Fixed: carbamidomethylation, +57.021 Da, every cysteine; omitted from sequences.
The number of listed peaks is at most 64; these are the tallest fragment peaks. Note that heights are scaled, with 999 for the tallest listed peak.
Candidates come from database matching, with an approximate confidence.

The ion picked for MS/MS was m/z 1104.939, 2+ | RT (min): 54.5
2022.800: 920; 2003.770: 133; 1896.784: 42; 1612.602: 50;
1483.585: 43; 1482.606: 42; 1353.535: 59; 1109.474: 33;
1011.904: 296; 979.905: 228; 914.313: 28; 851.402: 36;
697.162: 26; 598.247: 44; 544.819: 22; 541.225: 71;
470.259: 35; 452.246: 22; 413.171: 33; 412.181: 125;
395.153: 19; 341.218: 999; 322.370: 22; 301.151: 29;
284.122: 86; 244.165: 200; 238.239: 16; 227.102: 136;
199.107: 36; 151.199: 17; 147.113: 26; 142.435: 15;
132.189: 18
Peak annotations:
| m/z | ion |
|---|---|
| 147.113 | y1 |
| 244.165 | y2 |
| 341.218 | y3 |
| 470.259 | y4 |
| 851.402 | y7 |
| 1109.474 | y9 |
| 1353.535 | y11 |
| 1482.606 | y12 |
| 2022.800 | y17 |
| 1011.904 | y17 2+ |
| 284.122 | b3 |
| 413.171 | b4 |
| 598.247 | b6 |
| 452.246 | y4-H2O |
| 979.905 | y17-CH4SO 2+ |
| 395.153 | b4-H2O |
| 199.107 | internal PE-CO |
| 227.102 | internal PE |
| 412.181 | internal PEGQ |
| 541.225 | internal PEGQE |
Best candidate: DAPEGQEEEDEEM[Oxidation]SFEPPK, probability 0.99
Modified residues: oxidation on M13
Intensity explained: 88%
Bonds covered: 12 of 18
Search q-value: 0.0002
Protein: Male fertility factor kl3 (kl-3, A8Y5B7)
Position in protein: 2840-2858
Species: Drosophila melanogaster
Neutral mass: 2207.863 Da

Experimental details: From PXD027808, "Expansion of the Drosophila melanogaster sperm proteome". Species: Drosophila melanogaster. Sample details: strain: w1118; material: sperm from seminal vesicles; time: 7 days old; medium: cornmeal medium. Protein cleavage by trypsin. MS instrument: Q Exactive.